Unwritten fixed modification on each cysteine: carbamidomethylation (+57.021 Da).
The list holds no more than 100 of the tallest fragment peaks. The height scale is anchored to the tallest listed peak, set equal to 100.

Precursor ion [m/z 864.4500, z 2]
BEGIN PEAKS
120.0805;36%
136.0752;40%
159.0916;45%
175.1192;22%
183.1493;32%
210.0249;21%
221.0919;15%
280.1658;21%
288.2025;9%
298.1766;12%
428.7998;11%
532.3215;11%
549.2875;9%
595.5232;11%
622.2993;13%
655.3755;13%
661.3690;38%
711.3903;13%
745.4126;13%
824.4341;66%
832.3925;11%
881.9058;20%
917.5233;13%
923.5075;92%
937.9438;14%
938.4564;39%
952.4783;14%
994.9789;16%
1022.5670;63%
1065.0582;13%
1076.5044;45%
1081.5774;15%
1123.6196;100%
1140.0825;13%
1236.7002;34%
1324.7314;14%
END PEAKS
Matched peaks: 175.1192 [y1 +R], 288.2025 [y2 +I], 532.3215 [y4 +MI], 661.3690 [y5 +E], 824.4341 [y6 +Y], 923.5075 [y7 +V], 1022.5670 [y8 +V], 1123.6196 [y9 +T], 1236.7002 [y10 +L], 221.0919 [b2 +YG], 745.4126 [y13-H2O 2+], 280.1658 [int. PSL-H2O], 298.1766 [int. PSL], 136.0752 [immonium Y]
Proposed peptides:
- YGSPSLTVVYEMIIR (prob. 90%)
Mods: none | Precursor mass error: -6.3 ppm | Intensity explained: 55% | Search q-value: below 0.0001 | Stretches of unproven order: Y1-G2, S3-S5, M12-I13

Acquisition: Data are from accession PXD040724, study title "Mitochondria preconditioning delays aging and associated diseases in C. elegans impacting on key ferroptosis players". The sample comes from Caenorhabditis elegans. Conditions of this sample: material: whole worms; extract: tryptic digest of worm lysate. Proteins were proteolysed with trypsin. The measurements were made on Q Exactive.